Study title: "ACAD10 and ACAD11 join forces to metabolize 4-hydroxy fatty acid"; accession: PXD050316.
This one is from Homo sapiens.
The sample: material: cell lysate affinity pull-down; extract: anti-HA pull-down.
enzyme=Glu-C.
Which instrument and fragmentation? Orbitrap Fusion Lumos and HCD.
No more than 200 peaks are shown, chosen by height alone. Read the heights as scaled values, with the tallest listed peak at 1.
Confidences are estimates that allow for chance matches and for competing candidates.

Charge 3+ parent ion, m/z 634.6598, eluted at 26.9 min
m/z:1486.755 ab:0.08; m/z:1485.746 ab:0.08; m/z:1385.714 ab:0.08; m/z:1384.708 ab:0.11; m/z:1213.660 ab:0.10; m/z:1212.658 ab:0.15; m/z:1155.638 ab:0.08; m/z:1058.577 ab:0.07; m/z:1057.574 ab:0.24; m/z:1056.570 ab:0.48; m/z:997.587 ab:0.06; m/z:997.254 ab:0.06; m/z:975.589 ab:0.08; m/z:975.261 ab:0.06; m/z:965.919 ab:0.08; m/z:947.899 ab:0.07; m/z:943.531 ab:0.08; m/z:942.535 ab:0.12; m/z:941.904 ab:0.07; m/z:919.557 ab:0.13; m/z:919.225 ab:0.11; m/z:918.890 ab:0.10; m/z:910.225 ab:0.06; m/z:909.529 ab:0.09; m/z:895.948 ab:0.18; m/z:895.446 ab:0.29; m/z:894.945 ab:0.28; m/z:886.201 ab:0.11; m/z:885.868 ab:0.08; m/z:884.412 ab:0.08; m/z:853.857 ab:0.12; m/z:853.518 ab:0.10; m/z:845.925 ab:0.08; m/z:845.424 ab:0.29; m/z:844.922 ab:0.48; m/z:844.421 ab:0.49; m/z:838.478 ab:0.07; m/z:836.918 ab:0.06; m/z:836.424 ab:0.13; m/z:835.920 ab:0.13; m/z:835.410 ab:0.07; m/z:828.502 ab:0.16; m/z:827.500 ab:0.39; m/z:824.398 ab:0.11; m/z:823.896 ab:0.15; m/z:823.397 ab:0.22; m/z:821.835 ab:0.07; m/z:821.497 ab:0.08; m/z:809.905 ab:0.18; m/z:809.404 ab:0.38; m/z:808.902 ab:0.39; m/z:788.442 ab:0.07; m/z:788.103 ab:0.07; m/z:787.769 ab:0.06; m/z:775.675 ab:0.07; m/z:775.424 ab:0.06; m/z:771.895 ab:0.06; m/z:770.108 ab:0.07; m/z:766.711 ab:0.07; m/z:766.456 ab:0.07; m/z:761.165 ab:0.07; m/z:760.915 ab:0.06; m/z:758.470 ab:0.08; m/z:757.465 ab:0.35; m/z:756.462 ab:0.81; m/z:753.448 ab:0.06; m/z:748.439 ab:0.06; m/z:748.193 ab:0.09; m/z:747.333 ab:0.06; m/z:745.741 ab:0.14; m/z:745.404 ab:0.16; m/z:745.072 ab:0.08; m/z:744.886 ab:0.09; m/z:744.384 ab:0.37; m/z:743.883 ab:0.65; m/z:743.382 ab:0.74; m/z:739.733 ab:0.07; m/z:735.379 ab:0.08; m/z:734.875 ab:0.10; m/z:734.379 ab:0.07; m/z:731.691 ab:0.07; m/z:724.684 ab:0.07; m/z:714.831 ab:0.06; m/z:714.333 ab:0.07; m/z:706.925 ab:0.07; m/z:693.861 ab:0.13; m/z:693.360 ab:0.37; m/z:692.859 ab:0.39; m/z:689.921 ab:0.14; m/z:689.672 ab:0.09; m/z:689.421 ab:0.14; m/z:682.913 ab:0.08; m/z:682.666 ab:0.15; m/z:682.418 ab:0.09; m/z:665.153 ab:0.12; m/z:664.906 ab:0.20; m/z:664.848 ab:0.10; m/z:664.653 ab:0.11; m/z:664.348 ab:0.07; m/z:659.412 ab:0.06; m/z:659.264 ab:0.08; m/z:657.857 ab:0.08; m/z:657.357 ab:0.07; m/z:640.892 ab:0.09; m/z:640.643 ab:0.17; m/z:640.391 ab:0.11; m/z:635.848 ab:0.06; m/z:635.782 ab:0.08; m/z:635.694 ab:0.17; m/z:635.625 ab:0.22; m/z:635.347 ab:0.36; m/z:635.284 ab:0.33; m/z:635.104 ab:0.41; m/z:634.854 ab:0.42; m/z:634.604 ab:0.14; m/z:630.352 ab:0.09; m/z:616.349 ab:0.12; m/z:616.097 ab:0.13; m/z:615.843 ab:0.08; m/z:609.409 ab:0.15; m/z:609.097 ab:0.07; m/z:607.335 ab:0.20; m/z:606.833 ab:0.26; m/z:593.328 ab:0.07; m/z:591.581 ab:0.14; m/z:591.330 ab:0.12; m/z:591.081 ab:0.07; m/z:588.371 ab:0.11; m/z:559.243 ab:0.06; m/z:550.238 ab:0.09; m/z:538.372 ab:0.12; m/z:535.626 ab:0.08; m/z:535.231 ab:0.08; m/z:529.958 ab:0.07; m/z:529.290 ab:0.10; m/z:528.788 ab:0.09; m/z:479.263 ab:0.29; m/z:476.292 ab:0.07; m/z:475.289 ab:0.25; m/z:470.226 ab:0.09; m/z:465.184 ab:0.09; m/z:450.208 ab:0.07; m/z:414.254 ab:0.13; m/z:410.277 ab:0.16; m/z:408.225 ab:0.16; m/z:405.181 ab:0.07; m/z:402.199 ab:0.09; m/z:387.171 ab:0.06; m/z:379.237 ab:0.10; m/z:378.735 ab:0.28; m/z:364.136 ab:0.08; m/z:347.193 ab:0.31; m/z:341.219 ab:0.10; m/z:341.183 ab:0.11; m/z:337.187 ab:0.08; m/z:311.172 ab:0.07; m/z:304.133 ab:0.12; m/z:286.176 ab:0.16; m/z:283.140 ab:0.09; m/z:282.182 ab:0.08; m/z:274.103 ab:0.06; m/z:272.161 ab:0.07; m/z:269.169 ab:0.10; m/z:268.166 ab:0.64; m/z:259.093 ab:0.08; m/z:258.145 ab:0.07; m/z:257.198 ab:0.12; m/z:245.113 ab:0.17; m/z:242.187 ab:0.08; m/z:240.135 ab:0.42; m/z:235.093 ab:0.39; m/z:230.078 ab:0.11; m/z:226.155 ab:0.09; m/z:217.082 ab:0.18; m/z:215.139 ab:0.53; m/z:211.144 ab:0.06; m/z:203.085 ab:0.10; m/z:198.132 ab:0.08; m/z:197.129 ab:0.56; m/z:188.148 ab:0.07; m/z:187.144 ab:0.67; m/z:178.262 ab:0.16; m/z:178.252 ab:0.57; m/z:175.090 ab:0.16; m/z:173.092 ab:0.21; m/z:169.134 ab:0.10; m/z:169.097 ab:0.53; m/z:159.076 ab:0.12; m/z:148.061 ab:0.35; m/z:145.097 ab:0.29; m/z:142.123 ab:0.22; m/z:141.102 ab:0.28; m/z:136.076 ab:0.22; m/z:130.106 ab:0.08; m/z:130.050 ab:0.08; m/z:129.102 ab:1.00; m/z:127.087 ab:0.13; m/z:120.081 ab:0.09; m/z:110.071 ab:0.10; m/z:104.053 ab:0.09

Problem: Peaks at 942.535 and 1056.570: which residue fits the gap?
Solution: Taking the difference yields 114.035, in agreement with asparagine (N), residue mass 114.043.

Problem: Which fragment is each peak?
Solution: y1 = 148.06 | y3 = 347.19 | y4 = 475.29 | y5 = 588.37 | y6 = 659.41 | y7 = 756.46 | y7^2 = 378.74 | y8 = 827.50 | y8^2 = 414.25 | y9 = 942.54 | y10 = 1056.57 | y10^2 = 528.79 | y11 = 1155.64 | y12 = 1212.66 | y12^2 = 606.83 | y13^2 = 664.35 | y14 = 1384.71 | y14^2 = 692.86 | y15 = 1485.75 | y15^2 = 743.38 | y16^2 = 808.90 | y17^2 = 844.42 | y18^2 = 894.95 | b2 = 215.14 | b3 = 286.18 | b8 = 747.33 | y1-H2O = 130.05 | y15-H2O^2 = 734.38 | y15-NH3^2 = 734.88 | y17-H2O^2 = 835.41 | b2-H2O = 197.13 | b3-H2O = 268.17 | a2 = 187.14 | internal AP-CO = 141.10 | internal TA-CO = 145.10 | internal TG = 159.08 | internal AP = 169.10 | internal TA = 173.09 | internal AM-CO = 175.09 | internal AM = 203.09 | internal ND = 230.08 | internal APA = 240.14 | internal LK = 242.19 | internal KK = 257.20 | internal TGD = 274.10 | internal PAL = 282.18 | internal TAM = 304.13 | internal TAMT = 405.18 | internal PALK = 410.28 | internal PALKK = 538.37 | internal PALKKA = 609.41 | Imm-M = 104.05 | a2 iso1 = 188.15 | b2-H2O iso1 = 198.13 | b3-H2O iso1 = 269.17 | y7^2 iso1 = 379.24 | y4 iso1 = 476.29 | y10^2 iso1 = 529.29 | y12^2 iso1 = 607.34 | y13^2 iso1 = 664.85 | y14^2 iso1 = 693.36 | y14^2 iso2 = 693.86 | y15-NH3^2 iso1 = 735.38 | y15^2 iso1 = 743.88 | y15^2 iso2 = 744.38 | y15^2 iso3 = 744.89 | y7 iso1 = 757.47 | y7 iso2 = 758.47 | y16^2 iso1 = 809.40 | y16^2 iso2 = 809.91 | y8 iso1 = 828.50 | y17-H2O^2 iso1 = 835.92 | y17-H2O^2 iso2 = 836.42 | y17^2 iso1 = 844.92 | y17^2 iso2 = 845.42 | y17^2 iso3 = 845.93 | y18^2 iso1 = 895.45 | y18^2 iso2 = 895.95 | y9 iso1 = 943.53 | y10 iso1 = 1057.57 | y10 iso2 = 1058.58 | y12 iso1 = 1213.66 | y14 iso1 = 1385.71 | y15 iso1 = 1486.76

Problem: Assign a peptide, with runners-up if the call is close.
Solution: ITAMTGDGVNDAPALKKAE (near certain)